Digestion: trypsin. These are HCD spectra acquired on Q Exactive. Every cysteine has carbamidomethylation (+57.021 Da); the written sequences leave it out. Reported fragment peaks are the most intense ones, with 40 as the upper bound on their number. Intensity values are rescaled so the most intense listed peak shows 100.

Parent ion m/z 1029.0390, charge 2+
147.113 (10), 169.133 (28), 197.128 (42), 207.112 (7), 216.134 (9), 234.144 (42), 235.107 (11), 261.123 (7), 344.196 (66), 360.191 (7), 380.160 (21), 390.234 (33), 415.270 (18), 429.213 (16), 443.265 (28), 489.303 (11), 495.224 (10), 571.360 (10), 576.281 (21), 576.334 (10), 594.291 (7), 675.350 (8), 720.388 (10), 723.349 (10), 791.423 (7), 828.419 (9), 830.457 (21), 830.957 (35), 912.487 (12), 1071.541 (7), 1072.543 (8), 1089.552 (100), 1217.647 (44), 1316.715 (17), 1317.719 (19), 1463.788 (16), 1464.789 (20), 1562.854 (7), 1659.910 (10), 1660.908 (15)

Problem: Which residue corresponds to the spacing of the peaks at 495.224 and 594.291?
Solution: Between the peaks lies a gap of 99.067, matching valine (V), for which the residue mass is 99.068.

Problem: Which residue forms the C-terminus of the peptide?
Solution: K (lysine).

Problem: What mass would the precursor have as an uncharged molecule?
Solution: First m/z − 1.00728, then × 2: 2056.063 Da.

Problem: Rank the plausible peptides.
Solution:
  FSYPVFVKPSNAGSSVGVSK (99%)

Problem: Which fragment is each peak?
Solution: 147.113: y1 +K, 234.144: y2 +S, 390.234: y4 +GV, 489.303: y5 +V, 576.334: y6 +S, 720.388: y8 +GS, 791.423: y9 +A, 1089.552: y12 +PSN, 1217.647: y13 +K, 1316.715: y14 +V, 1463.788: y15 +F, 1562.854: y16 +V, 1659.910: y17 +P, 830.457: y17^2, 235.107: b2 +FS, 495.224: b4 +YP, 594.291: b5 +V, 216.134: y2-H2O, 1071.541: y12-H2O, 380.160: b3-H2O, 576.281: b5-H2O, 723.349: b6-H2O, 207.112: a2, 169.133: PV-CO internal, 197.128: PV internal, 261.123: YP internal, 344.196: PVF internal, 360.191: YPV internal, 443.265: PVFV internal, 571.360: PVFVK internal, 830.957: y17^2 isotope, 1072.543: y12-H2O isotope, 1317.719: y14 isotope, 1464.789: y15 isotope, 1660.908: y17 isotope

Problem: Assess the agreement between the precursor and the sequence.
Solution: Referenced to the computed m/z of 1029.0387, the error is +0.2 ppm.